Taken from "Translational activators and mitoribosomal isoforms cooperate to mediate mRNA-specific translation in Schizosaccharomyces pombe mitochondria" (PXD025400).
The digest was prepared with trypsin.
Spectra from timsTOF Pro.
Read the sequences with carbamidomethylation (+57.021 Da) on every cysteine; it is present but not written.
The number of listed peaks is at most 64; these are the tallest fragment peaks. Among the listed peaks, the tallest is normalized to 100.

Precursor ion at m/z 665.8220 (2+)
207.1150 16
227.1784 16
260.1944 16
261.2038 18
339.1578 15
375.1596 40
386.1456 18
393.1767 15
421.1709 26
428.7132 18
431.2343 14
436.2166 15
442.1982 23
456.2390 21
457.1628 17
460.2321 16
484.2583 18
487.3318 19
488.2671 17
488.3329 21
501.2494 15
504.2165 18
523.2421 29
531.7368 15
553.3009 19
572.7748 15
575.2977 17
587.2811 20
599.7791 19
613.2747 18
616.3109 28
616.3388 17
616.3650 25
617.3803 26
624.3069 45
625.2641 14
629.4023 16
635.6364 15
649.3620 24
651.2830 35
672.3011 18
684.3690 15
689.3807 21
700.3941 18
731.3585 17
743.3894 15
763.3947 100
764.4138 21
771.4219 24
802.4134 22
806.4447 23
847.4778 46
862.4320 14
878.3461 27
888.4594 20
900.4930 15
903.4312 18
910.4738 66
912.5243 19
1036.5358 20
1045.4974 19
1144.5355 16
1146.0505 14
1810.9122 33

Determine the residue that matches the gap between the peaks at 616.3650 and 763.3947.
Observed difference: 147.0297. Matching residue: methionine (M) with oxidation. Residue mass: 147.0354.

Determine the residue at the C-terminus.
Residue: lysine (K).

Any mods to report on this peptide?
Yes, modified as follows: oxidation on M6.

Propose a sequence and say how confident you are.
AGEYFM(+15.99)ENLIK (confidence 0.99)

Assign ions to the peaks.
260.1944 (y2) | 393.1767 (a4) | 421.1709 (b4) | 487.3318 (y4) | 616.3650 (y5) | 763.3947 (y6) | 910.4738 (y7)

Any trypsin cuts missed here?
Zero missed sites.